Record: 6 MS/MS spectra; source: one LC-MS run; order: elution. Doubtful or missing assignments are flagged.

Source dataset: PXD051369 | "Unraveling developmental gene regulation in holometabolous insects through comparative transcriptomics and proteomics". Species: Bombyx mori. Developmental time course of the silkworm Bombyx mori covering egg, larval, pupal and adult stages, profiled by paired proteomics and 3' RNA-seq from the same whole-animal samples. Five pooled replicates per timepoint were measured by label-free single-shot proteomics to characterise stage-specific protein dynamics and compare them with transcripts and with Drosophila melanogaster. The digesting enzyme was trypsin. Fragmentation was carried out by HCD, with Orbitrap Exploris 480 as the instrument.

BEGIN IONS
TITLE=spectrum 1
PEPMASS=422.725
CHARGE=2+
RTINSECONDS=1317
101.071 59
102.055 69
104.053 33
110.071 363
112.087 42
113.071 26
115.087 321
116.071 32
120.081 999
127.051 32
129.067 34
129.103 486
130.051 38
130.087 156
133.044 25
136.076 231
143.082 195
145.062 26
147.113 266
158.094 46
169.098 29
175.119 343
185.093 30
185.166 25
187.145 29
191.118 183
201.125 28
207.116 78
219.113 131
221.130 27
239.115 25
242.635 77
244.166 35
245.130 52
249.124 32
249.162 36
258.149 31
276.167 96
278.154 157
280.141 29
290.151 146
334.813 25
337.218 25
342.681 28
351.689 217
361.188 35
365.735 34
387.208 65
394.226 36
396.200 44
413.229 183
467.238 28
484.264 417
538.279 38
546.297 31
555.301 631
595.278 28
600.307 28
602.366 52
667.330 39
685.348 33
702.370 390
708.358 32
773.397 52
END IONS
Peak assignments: y1 at 175.119; y2 at 276.167; y3 at 413.229; y4 at 484.264; y4(2+) at 242.635; y5 at 555.301; y5(2+) at 278.154; y6 at 702.370; y6(2+) at 351.689; y7(2+) at 387.208; b2 at 143.082; b3 at 290.151; b4 at 361.188; y1-NH3 at 158.094; y3-NH3 at 396.200; y4-NH3 at 467.238; y5-NH3 at 538.279; y6-NH3 at 685.348; y6-H2O(2+) at 342.681; a2 at 115.087; internal-AF-CO at 191.118; internal-AF at 219.113; internal-HT at 239.115; internal-AAH at 280.141; immonium H at 110.071; immonium R-NH3 at 112.087; immonium F at 120.081
Sequence: AAFAAHTR
How sure: very high
Monoisotopic mass: 843.4351 Da; Intensity explained: 69%; Cleavages seen: 7 of 7; Observed mass: 843.435 Da

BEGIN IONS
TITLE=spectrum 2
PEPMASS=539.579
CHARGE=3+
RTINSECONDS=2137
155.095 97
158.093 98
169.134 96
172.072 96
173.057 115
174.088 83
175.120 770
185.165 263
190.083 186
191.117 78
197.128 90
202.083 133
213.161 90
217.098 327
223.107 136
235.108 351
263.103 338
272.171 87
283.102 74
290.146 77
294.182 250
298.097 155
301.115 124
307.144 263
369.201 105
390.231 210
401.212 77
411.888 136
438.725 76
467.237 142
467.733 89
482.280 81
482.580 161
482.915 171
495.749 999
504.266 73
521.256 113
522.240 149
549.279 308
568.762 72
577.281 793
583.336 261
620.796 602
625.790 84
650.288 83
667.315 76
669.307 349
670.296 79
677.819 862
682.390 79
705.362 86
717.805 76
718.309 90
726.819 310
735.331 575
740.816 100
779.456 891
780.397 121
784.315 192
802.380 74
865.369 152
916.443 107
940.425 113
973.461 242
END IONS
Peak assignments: y1 at 175.120; y4 at 549.279; y8(2+) at 438.725; y9(2+) at 467.237; y10(2+) at 495.749; y11(2+) at 577.281; y12(2+) at 620.796; y13(2+) at 677.819; y14(2+) at 735.331; b2 at 263.103; y1-NH3 at 158.093; y9-NH3 at 916.443; y10-NH3 at 973.461; y11-NH3(2+) at 568.762; y13-NH3(2+) at 669.307; y14-NH3(2+) at 726.819; a2 at 235.108; internal-GGG at 172.072; internal-NS-CO at 174.088; internal-NS at 202.083
Sequence: FN(+0.98)NSYGGGGGRPYNR
How sure: very high
Monoisotopic mass: 1615.7128 Da; Intensity explained: 53%; Cleavages seen: 9 of 14; Observed mass: 1615.715 Da

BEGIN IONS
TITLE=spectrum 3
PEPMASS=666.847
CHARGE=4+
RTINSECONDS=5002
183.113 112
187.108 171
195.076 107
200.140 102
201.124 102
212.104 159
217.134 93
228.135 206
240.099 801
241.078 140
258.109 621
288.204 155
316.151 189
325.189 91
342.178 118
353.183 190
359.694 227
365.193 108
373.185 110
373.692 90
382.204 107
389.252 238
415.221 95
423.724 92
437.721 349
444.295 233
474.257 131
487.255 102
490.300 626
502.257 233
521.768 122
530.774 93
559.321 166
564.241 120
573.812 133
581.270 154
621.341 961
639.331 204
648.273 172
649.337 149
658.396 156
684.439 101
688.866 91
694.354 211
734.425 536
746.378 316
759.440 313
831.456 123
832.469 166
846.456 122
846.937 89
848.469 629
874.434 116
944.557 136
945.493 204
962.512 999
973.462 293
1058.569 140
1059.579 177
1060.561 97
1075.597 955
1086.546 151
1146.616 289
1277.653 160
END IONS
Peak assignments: y4 at 444.295; y5 at 559.321; y6 at 658.396; y7 at 759.440; y8 at 944.557; y9 at 1059.579; y10 at 1146.616; y10(2+) at 573.812; y11 at 1277.653; y11(2+) at 639.331; y12(2+) at 688.866; b2 at 228.135; b3 at 365.193; b4 at 502.257; b6 at 746.378; b6(2+) at 373.692; b7 at 874.434; b7(2+) at 437.721; b8(2+) at 487.255; b9(2+) at 530.774; b9-H2O(2+) at 521.768; a2 at 200.140; a4 at 474.257; internal-SID at 316.151; internal-VSID at 415.221
Sequence: LNHHPFQVSIDVMSDK(+57.02)TVDAVVR
How sure: high
Monoisotopic mass: 2663.3490 Da; Intensity explained: 29%; Cleavages seen: 16 of 22; Observed mass: 2663.359 Da

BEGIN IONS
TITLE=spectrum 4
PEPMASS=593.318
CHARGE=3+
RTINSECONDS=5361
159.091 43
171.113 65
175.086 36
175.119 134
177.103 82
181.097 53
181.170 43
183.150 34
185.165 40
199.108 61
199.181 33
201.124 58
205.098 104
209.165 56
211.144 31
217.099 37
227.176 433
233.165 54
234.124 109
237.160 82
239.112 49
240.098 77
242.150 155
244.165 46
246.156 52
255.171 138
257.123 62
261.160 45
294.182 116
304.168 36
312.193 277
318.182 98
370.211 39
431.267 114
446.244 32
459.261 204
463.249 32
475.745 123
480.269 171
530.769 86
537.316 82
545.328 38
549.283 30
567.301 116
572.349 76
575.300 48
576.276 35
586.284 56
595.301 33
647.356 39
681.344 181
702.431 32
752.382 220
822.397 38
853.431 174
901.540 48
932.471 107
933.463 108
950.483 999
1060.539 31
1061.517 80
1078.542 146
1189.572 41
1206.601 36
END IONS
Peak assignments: y1 at 175.119; y2 at 246.156; y4 at 480.269; y5 at 567.301; y6 at 681.344; y7 at 752.382; y8 at 853.431; y9 at 950.483; y9(2+) at 475.745; y10 at 1078.542; y11 at 1206.601; b2 at 255.171; b3 at 312.193; b4 at 459.261; b5 at 572.349; y9-H2O at 932.471; y9-NH3 at 933.463; y10-H2O at 1060.539; y10-NH3 at 1061.517; y10-H2O(2+) at 530.769; y11-NH3 at 1189.572; b2-H2O at 237.160; b3-H2O at 294.182; a2 at 227.176; a4 at 431.267; internal-PT-CO at 171.113; internal-GF-CO at 177.103; internal-PT-H2O at 181.097; internal-PT at 199.108; internal-GF at 205.098; internal-FL-CO at 233.165; internal-LQ at 242.150; internal-QQ at 257.123; internal-FL at 261.160; internal-VGF at 304.168; internal-GFL at 318.182; internal-LQQ at 370.211; internal-GFLQ at 446.244
Sequence: (+42.01)-LVGFLQQPTANSPHAR
How sure: high
Monoisotopic mass: 1776.9271 Da; Intensity explained: 81%; Cleavages seen: 13 of 15; Observed mass: 1776.932 Da

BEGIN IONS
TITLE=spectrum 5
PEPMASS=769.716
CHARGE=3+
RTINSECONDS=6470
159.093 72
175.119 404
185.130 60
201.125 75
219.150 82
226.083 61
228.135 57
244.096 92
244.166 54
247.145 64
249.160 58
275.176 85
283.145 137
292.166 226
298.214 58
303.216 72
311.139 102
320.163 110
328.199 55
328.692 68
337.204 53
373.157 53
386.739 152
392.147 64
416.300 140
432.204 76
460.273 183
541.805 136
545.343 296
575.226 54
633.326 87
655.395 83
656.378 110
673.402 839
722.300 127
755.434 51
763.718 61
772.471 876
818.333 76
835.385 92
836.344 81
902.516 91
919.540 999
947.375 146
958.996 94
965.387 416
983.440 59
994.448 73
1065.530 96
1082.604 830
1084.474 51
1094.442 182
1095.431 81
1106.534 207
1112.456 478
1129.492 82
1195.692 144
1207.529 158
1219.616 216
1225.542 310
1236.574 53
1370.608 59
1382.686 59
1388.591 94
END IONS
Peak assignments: y1 at 175.119; y2 at 303.216; y3 at 416.300; y4 at 545.343; y5 at 673.402; y5(2+) at 337.204; y6 at 772.471; y6(2+) at 386.739; y7 at 919.540; y7(2+) at 460.273; y8 at 1082.604; y8(2+) at 541.805; y9 at 1195.692; y15(2+) at 958.996; b3 at 244.096; b8 at 836.344; b9 at 965.387; b10 at 1112.456; b11 at 1225.542; y5-H2O at 655.395; y5-NH3 at 656.378; y5-H2O(2+) at 328.199; y5-NH3(2+) at 328.692; y7-NH3 at 902.516; b3-H2O at 226.083; b8-H2O at 818.333; b9-H2O at 947.375; b10-H2O at 1094.442; b10-NH3 at 1095.431; b11-H2O at 1207.529; b17-NH3(2+) at 994.448; p-H2O(3+) at 763.718; internal-FV-CO at 219.150; internal-VQ at 228.135; internal-FV at 247.145; internal-YF-CO at 283.145; internal-YF at 311.139; internal-DEF at 392.147
Sequence: (+42.01)-GGSFSDKDEFLYFVQELKR
How sure: moderate
Observed mass: 2306.126 Da

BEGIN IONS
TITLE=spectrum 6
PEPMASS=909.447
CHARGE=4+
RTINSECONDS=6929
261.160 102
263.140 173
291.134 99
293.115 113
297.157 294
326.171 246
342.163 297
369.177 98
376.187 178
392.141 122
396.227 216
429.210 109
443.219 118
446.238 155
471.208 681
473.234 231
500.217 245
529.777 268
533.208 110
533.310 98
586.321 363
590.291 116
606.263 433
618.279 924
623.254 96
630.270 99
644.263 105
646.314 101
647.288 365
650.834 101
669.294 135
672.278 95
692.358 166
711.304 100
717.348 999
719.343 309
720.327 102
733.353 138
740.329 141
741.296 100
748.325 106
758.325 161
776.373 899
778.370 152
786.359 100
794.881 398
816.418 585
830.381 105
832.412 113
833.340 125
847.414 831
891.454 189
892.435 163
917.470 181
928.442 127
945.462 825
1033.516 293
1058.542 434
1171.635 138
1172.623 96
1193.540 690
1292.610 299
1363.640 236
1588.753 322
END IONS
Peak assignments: y4 at 446.238; y5 at 606.263; y6 at 719.343; y7 at 776.373; y8 at 847.414; y10 at 1033.516; y11 at 1193.540; y12 at 1292.610; y13 at 1363.640; y15 at 1588.753; y15(2+) at 794.881; b3 at 342.163; b4 at 471.208; b5 at 618.279; b6 at 717.348; b7 at 816.418; b8 at 945.462; b9 at 1058.542; b10 at 1171.635; y4-NH3 at 429.210; y8-NH3 at 830.381; y15-NH3(2+) at 786.359; internal-PQA at 297.157; internal-EFV at 376.187; internal-PQAV at 396.227
Sequence: (+42.01)-LADEFVVELIETLASEMNPQAVC(+57.02)SVAGLC(+57.02)NNAK
How sure: high
Monoisotopic mass: 3633.7365 Da; Intensity explained: 65%; Cleavages seen: 18 of 32; Observed mass: 3633.759 Da